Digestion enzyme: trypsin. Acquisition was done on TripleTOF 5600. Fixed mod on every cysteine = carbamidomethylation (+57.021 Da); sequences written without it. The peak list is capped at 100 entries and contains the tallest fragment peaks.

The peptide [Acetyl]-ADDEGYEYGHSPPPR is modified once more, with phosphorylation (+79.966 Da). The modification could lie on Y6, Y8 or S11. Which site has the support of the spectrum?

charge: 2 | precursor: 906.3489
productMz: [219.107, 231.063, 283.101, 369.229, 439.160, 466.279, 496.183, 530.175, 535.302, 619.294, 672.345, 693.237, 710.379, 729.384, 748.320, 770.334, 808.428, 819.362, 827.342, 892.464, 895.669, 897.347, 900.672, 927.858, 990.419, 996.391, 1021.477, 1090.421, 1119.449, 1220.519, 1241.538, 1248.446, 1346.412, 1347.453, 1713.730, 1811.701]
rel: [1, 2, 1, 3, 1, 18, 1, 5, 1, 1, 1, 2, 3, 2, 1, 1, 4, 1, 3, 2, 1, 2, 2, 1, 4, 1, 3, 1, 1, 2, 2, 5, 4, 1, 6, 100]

With the modification at S11, the peptide reads [Acetyl]-ADDEGYEYGHS[Phospho]PPPR. S11, not Y8, is consistent with y6 at 770.334 and y7 at 827.342. When tested against b6 at 693.237, y7 at 827.342 and y8 at 990.419, the placement at S11 holds and the placement at Y6 does not.

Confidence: 0.99
Marked peaks: y3 369.229, y4 466.279, b5 530.175, y5-H3PO4 535.302, y6-H3PO4 672.345, b6 693.237, y7-H3PO4 729.384, y6 770.334, y7 827.342, precursor-H2O++ 897.347, y8 990.419, y9-H3PO4 1021.477, y9 1119.449, b11-H3PO4 1248.446, b11 1346.412, precursor 1811.701